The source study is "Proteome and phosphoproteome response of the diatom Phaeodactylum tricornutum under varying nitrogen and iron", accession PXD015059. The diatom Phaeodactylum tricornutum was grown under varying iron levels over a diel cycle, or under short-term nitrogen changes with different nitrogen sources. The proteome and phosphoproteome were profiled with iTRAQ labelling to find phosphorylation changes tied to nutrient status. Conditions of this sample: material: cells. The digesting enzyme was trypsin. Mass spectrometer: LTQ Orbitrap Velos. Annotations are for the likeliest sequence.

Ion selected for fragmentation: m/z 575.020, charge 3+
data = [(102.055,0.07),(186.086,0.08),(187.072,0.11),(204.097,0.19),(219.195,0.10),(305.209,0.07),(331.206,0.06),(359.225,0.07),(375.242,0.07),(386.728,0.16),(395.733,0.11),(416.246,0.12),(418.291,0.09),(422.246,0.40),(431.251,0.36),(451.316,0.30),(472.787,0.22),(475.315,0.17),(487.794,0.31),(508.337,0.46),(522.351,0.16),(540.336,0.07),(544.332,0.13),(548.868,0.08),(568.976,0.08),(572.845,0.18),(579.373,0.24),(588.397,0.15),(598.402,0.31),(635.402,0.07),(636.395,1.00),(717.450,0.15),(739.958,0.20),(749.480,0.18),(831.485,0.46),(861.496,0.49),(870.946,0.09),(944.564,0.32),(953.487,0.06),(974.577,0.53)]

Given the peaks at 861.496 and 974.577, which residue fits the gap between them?
gap=113.081; residue=leucine or isoleucine (L/I); residue mass=113.084

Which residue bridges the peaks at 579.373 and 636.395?
They sit 57.022 apart, and that matches glycine (G) (residue mass 57.021).

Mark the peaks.
451.316 = y1 | 508.337 = y2 | 579.373 = y3 | 636.395 = y4 | 749.480 = y5 | 375.242 = y5^2 | 418.291 = b1 | 861.496 = b6 | 974.577 = b7 | 186.086 = int GAG | 102.055 = E immonium | 305.209 = cleaved tag

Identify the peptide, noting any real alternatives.
[+304.2054]-IAAETALLGAGK[+304.2054], 99%

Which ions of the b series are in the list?
b1, b6 and b7.

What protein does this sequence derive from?
SBF1/SBF2 domain-containing protein (PTTT1_LOCUS29126, A0A8J9T5X1), residues 642 to 653.